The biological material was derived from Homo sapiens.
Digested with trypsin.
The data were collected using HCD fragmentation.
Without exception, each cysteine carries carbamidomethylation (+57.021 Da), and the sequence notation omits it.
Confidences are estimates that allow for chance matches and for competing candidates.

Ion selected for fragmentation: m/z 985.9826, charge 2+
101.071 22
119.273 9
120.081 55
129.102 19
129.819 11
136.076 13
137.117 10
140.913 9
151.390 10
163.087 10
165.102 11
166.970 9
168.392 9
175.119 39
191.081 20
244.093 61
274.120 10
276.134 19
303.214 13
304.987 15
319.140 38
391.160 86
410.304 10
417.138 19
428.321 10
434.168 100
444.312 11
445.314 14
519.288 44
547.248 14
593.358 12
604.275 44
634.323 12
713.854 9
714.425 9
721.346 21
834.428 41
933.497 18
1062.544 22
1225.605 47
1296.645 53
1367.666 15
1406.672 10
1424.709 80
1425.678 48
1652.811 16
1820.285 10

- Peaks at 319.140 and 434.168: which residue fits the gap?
  Observed 115.028, residue mass 115.027, matched to aspartate (D).

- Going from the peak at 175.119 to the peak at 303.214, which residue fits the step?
  Observed 128.095, residue mass 128.095, matched to lysine (K).

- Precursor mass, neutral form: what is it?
  Taking the proton mass 1.00728 off the m/z and then multiplying by 2 gives 1969.951 Da.

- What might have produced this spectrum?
  (carb)-FQDLGAAYEVLSDSEKR
Estimated probability: 90%

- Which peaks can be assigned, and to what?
  101.071 = imm. Q | 120.081 = imm. F | 136.076 = imm. Y | 163.087 = a1 | 175.119 = y1 | 191.081 = b1 | 244.093 = int(QD) | 303.214 = y2 | 319.140 = b2 | 417.138 = b3-NH3 | 434.168 = b3 | 519.288 = y4 | 547.248 = b4 | 604.275 = b5 | 634.323 = y5 | 721.346 = y6 | 834.428 = y7 | 933.497 = y8 | 1062.544 = y9 | 1225.605 = y10 | 1296.645 = y11 | 1367.666 = y12 | 1424.709 = y13 | 1652.811 = y15

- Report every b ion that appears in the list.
  b1, b2, b3, b4 and b5.

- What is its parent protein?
  DnaJ homolog subfamily B member 11 (DNAJB11, Q9UBS4), residues 67 to 83.